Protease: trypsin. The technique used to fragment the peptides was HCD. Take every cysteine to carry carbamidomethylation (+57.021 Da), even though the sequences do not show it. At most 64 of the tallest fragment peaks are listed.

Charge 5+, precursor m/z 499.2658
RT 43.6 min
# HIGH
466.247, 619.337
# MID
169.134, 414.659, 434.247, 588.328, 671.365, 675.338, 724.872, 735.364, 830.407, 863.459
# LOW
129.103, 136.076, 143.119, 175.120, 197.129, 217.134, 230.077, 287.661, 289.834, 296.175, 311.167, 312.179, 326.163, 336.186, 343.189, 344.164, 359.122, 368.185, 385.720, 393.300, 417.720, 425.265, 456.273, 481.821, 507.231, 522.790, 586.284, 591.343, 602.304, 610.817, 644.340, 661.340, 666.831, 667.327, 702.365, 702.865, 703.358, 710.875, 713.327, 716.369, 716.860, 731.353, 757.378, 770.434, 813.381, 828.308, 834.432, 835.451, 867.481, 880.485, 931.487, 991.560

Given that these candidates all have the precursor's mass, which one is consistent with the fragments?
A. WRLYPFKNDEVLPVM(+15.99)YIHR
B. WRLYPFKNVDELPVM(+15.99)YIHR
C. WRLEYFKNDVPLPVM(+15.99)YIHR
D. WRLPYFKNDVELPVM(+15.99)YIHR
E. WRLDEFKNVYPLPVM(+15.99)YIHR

WRLYPFKNDEVLPVM(+15.99)YIHR, listed as A.

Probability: 99%
Fragment ions:
136.08: imm. Y
169.13: internal PV-CO
175.12: y1
197.13: internal PV
230.08: internal ND
311.17: y7+++
312.18: y2
326.16: b2-NH3
336.19: y5-CH4SO++
343.19: b2
344.16: internal PVM(+15.99)
359.12: internal NDE
368.19: y5++
385.72: y6-CH4SO++
417.72: y6++
425.27: y3
434.25: y7-CH4SO++
456.27: b3
466.25: y7++
507.23: internal PVM(+15.99)Y
522.79: y8++
588.33: y4
591.34: a4
610.82: b9++
619.34: b4
666.83: b10-NH3++
667.33: b10-NH3++ iso1
671.37: y5-CH4SO
675.34: b10++
724.87: b11++
735.36: y5
757.38: internal PVM(+15.99)YIH
770.43: y6-CH4SO
834.43: y6
863.46: b6
931.49: y7
991.56: b7